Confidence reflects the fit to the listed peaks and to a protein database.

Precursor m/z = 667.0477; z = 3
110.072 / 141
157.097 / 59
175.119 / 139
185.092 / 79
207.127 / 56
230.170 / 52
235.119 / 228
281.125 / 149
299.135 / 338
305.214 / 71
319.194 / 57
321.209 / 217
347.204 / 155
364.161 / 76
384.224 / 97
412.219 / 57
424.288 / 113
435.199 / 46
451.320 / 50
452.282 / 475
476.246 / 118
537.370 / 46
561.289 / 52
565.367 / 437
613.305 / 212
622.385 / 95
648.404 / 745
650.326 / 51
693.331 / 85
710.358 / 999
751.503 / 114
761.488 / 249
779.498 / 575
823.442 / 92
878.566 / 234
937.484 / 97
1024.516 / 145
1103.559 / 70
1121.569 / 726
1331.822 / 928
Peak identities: y1 (175.119) | y3 (347.204) | y4 (476.246) | y5 (613.305) | y6 (710.358) | y7 (823.442) | y8 (937.484) | y9 (1024.516) | y10 (1121.569) | y10^2 (561.289) | b1 (452.282) | b2 (565.367) | b4 (779.498) | b5 (878.566) | y6-NH3 (693.331) | y10-H2O (1103.559) | b3-H2O (648.404) | b4-H2O (761.488) | a1 (424.288) | a2 (537.370) | a4 (751.503) | int PS-CO (157.097) | int PS (185.092) | int PH (235.119) | int PSN-H2O (281.125) | int PSN (299.135) | int PHE (364.161) | int PSNL (412.219) | int PHEA (435.199) | H immonium (110.072) | whole tag (305.214)
Candidate: (tmtpro)-FITLVPSNLPHEATR (99%)
Modified residues: a TMTpro tag on the N-terminus
Chemical formula: C85[13C]7H148N22[15N]2O25

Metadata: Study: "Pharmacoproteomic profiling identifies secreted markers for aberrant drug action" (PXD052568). Derived from Homo sapiens. The sample: strain: HepaRG. The proteins had been digested by trypsin.